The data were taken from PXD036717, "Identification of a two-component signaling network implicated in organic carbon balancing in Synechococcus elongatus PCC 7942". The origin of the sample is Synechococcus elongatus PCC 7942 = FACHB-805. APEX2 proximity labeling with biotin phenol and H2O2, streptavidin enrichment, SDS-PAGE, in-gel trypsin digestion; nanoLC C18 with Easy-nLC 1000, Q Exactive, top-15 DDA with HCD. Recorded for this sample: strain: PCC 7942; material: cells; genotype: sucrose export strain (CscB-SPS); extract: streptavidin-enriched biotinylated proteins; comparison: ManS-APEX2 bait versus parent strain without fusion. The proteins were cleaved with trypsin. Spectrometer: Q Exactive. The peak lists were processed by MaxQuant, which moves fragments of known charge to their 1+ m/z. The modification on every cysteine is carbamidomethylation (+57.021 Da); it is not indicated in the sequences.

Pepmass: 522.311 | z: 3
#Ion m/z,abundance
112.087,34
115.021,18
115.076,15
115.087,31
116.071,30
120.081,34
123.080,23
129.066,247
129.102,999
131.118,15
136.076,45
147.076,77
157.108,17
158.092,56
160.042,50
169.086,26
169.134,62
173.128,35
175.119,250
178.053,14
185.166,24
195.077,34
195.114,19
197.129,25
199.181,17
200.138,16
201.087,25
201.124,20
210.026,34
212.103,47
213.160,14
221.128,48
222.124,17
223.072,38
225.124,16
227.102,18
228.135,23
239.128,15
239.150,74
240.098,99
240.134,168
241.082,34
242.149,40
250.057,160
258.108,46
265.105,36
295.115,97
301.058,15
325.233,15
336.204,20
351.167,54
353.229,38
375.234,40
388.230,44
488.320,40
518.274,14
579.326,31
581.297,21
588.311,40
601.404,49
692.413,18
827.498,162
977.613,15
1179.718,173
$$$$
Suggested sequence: EQKPVRPELISLR
Reliability: very high
Elemental formula: C69H121N21O20
Theoretical neutral mass: 1563.9097 Da
Precursor neutral mass: 1563.911 Da
Peak labels: 112.087: R-NH3 immonium; 157.108: y1-H2O; 158.092: y1-NH3; 175.119: y1; 240.098: b2-H2O; 241.082: b2-NH3; 258.108: b2; 353.229: int(PVR); 375.234: y3; 488.320: y4; 579.326: int(PVRPE); 601.404: y5; 692.413: int(PVRPEL); 827.498: y7; 1179.718: y10